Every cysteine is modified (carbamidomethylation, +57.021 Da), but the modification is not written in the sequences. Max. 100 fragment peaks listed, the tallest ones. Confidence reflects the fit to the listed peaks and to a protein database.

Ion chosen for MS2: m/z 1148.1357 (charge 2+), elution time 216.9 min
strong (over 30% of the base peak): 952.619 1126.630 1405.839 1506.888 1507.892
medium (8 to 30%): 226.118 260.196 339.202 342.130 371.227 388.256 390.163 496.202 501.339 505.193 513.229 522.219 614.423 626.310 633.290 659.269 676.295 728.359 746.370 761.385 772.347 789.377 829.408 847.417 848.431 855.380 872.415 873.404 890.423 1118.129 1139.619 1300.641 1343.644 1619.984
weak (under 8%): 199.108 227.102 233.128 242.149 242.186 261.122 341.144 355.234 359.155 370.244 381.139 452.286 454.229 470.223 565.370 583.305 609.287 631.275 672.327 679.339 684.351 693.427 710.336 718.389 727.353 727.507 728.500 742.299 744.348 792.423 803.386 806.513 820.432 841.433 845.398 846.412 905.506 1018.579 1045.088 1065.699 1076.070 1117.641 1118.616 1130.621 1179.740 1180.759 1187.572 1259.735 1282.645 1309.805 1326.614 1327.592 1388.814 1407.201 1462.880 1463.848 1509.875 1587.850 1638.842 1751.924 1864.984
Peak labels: int. TP 199.108, int. PQ 226.118, int. PE 227.102, a2 233.128, int. QI 242.149, y2-H2O 242.186, y2 260.196, b2 261.122, int. LPQ 339.202, int. PEN 341.144, int. PED 342.130, int. QIL 355.234, y3-H2O 370.244, y3-NH3 371.227, y3 388.256, b3 390.163, int. LPQI 452.286, int. PENL 454.229, y4 501.339, b4 505.193, int. PEDK(carb) 513.229, int. PQILL 565.370, y5 614.423, int. PEDK(carb)I 626.310, b5-NH3 659.269, b11++ 672.327, b5 676.295, int. PENLPQ 679.339, int. PQILLQ 693.427, y6 727.507, a6 761.385, b6-NH3 772.347, b6 789.377, b7-H2O 872.415, b7-NH3 873.404, b7 890.423, y8 952.619, y9 1065.699, precursor-NH3++ 1139.619, y10 1179.740, b11-NH3 1326.614, b11 1343.644, y12-NH3 1388.814, y12 1405.839, y13 1506.888, y13 isotope 1507.892, y14 1619.984
Candidate sequences:
- YPEDK(carb)ITPENLPQILLQLK | 70%
- (carb)-YPEDKITPENLPQILLQLK | 25%
The fragments leave the site open.
From protein: Matrin-3 (MATR3, P43243)
Position in protein: 128-146

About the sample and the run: Sample: Homo sapiens. Recorded for this sample: strain: LoVo. Proteins were digested with trypsin. Frag. method: HCD.